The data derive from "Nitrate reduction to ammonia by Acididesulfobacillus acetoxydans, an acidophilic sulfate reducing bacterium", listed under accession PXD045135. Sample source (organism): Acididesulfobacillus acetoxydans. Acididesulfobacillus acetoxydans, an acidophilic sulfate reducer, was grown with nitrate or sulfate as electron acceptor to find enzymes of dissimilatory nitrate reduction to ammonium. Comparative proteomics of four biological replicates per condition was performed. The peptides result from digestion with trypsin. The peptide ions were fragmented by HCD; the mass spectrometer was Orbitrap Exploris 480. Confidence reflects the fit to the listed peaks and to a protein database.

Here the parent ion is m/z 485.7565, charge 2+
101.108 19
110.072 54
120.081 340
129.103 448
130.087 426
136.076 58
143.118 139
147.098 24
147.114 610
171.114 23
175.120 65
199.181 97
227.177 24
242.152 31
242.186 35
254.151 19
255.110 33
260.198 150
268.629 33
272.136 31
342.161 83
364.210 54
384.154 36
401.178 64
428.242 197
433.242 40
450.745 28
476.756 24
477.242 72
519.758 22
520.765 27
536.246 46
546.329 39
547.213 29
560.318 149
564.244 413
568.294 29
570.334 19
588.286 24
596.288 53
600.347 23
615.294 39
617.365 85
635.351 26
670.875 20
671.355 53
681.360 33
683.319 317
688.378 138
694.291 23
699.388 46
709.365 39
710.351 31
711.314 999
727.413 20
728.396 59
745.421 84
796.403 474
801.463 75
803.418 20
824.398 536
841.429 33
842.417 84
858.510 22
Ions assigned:
147.11 → y1 +K
260.20 → y2 +L
570.33 → y4 +YF
428.24 → y6++ +RE
272.14 → b2 +DR
401.18 → b3 +E
564.24 → b4 +Y
711.31 → b5 +F
824.40 → b6 +L
129.10 → y1-H2O
130.09 → y1-NH3
242.19 → y2-H2O
681.36 → y5-H2O
255.11 → b2-NH3
384.15 → b3-NH3
547.21 → b4-NH3
694.29 → b5-NH3
536.25 → a4
683.32 → a5
796.40 → a6
477.24 → p-NH3++
596.29 → int REYF
101.11 → imm. K
120.08 → imm. F
136.08 → imm. Y
ID: DREYFLK
Confidence: 0.99
Close rivals: none found
Mods: none; Formula: C45H67N11O13; Matched intensity: 74%; Bond coverage: 6 of 6; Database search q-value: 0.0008; From protein: Coenzyme A disulfide reductase (DEACI_2851, A0A8S0W420); Position in protein: 68-74; Neutral mass: 969.498 Da